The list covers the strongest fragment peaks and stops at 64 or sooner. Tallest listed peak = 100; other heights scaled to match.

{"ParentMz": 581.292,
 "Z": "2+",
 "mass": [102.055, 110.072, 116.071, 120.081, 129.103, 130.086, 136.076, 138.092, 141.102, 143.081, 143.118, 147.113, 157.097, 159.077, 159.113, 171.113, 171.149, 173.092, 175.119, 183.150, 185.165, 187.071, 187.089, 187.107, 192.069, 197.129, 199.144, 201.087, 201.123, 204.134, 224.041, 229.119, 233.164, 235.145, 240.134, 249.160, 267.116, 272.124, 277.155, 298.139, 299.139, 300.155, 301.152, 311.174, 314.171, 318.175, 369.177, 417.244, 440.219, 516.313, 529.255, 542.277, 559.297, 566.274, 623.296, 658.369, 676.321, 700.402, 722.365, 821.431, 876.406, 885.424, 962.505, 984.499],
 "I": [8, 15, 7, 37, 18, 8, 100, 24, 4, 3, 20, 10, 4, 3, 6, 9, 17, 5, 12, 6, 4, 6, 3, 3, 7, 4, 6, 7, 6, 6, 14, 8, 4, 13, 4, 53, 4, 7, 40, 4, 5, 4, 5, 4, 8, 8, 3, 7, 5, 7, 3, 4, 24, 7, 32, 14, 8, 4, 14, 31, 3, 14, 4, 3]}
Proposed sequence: LYYVGPM[Oxidation]FR (99%)
Mods: oxidation on M7
Molecular formula: C56H80N12O13S
Protein: Histidine--tRNA ligase (hisS, O32039)
Protein's organism: Bacillus subtilis
Precursor neutral mass: 1160.569 Da
Ion assignments:
120.081: F immonium
129.103: int VG-CO
136.076: Y immonium
157.097: int VG
175.119: y1
249.160: a2
277.155: b2
440.219: b3
559.297: y5-CH4SO
566.274: y4
623.296: y5
658.369: y6-CH4SO
722.365: y6
821.431: y7-CH4SO
885.424: y7
984.499: y8-CH4SO

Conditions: Species of origin: Bacillus subtilis subsp. subtilis str. 168. Conditions of this sample: strain: 168. Protein digestion was performed with trypsin. Mass spectrometer used: Q Exactive.